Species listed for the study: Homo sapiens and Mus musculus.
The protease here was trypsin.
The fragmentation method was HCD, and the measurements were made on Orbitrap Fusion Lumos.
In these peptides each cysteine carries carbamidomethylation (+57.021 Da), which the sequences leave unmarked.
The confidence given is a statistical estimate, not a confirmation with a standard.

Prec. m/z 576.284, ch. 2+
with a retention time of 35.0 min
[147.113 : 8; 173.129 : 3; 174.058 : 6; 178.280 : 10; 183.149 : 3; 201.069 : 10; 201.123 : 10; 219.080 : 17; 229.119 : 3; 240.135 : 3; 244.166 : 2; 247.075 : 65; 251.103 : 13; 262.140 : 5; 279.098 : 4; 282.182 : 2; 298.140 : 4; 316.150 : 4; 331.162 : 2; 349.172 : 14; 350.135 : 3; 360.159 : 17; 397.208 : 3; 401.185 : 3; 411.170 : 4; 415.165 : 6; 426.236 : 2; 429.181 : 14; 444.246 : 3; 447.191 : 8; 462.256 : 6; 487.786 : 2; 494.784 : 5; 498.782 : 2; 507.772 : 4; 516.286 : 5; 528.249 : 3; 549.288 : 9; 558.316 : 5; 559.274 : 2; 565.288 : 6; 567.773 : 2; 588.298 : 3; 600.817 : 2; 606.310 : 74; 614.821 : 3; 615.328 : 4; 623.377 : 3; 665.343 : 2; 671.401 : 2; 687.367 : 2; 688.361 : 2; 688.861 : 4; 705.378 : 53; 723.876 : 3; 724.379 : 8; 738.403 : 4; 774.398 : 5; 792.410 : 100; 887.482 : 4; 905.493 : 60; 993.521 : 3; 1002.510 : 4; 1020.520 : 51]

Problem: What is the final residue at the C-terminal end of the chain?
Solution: K = lysine.

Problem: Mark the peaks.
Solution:
  792.41 y8
  606.31 y6
  247.08 b2
  905.49 y9
  705.38 y7
  1020.52 y10
  360.16 b3
  219.08 a2
  429.18 b4-18
  349.17 y3
  201.12 internal LS
  549.29 y5
  447.19 b4
  147.11 y1
  462.26 y4
  774.40 y8-18
  262.14 y2
  1002.51 y10-18
  887.48 y9-18
  316.15 internal DLS
  298.14 internal DLS-18
  528.25 b5-18
  229.12 internal DL
  444.25 y4-18
  173.13 internal LS-28
  588.30 y6-18
  687.37 y7-18
  331.16 y3-18
  567.77 prec-17^2

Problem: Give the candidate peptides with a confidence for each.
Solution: MDLSVGSLSDK
How sure: 0.99
Alternatives: none found